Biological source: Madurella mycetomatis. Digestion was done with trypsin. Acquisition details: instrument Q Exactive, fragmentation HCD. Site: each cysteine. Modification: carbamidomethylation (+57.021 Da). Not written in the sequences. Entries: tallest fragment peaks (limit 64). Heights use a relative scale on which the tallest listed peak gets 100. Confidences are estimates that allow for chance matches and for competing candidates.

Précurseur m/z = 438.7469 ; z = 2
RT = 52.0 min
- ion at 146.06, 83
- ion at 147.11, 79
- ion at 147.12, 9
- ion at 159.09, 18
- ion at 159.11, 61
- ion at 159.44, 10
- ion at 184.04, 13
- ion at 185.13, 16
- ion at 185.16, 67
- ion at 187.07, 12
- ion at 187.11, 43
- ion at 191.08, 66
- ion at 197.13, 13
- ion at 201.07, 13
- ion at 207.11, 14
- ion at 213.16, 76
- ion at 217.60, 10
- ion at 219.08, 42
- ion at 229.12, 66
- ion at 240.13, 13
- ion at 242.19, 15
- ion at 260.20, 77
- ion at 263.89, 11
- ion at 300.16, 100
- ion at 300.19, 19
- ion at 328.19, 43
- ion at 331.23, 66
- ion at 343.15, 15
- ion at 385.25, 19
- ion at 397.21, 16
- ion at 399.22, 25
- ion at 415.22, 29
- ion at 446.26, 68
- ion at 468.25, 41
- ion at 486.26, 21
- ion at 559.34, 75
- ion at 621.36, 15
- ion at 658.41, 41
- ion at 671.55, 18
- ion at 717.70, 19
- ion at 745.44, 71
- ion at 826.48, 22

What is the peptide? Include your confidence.
1. MSVLDALK (confidence 99%)

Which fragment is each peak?
* 147.11 = y1
* 260.20 = y2
* 331.23 = y3
* 446.26 = y4
* 559.34 = y5
* 658.41 = y6
* 745.44 = y7
* 219.08 = b2
* 242.19 = y2-H2O
* 201.07 = b2-H2O
* 191.08 = a2
* 328.19 = int(VLD)
* 399.22 = int(VLDA)
* 415.22 = int(SVLD)

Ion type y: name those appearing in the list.
y1, y2, y3, y4, y5, y6 and y7.

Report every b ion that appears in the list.
b2.